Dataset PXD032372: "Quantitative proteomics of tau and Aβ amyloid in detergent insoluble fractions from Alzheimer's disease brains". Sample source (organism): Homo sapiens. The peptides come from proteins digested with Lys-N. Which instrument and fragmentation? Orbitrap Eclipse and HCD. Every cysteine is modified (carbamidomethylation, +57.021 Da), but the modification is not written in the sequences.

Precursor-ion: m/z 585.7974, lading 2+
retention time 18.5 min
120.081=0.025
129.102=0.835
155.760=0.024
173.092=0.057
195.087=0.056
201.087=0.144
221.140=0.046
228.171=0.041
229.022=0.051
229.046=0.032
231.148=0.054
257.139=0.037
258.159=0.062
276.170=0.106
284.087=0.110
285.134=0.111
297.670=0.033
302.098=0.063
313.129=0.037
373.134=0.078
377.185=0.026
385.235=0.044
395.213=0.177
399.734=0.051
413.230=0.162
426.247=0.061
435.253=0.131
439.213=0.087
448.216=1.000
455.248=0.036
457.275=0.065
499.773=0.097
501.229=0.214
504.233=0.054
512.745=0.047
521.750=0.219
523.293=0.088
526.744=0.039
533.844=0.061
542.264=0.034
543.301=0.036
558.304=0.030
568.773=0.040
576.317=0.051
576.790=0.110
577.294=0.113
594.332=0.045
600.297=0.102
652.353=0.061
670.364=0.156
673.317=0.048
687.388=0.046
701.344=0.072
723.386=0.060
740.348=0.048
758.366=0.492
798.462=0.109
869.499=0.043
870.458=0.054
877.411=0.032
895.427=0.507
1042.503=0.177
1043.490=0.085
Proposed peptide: KFHGTVKAEN[Ammonia-loss]G, likely, 75%; or anything else, unlikely, 25%
Observed mass: 1169.580 Da
Peak annotations: 448.216: y(9) 2+ | 895.427: y(9) | 758.366: y(8) | 521.750: y(10) 2+ | 501.229: y(5) | 413.230: b(3) | 670.364: b(6) | 201.087: AE internal | 435.253: b(8) 2+ | 577.294: prec-H2O 2+ M+1 | 285.134: FH internal | 576.790: prec-H2O 2+ | 284.087: y(3)-H2O | 798.462: b(7) | 276.170: b(2) | 600.297: y(6) | 499.773: b(9) 2+ | 439.213: y(9)-H2O 2+ | 373.134: y(4) | 701.344: y(7) | 302.098: y(3) | 258.159: b(2)-H2O | 652.353: b(6)-H2O | 426.247: b(8)-H2O 2+ | 173.092: AE-CO internal | 195.087: HG internal | 399.734: b(7) 2+ | 740.348: y(8)-H2O | 512.745: y(10)-H2O 2+ | 385.235: a(3) | 869.499: b(8) | 228.171: VK internal | 257.139: FH-CO internal | 877.411: y(9)-H2O | 120.081: Imm-F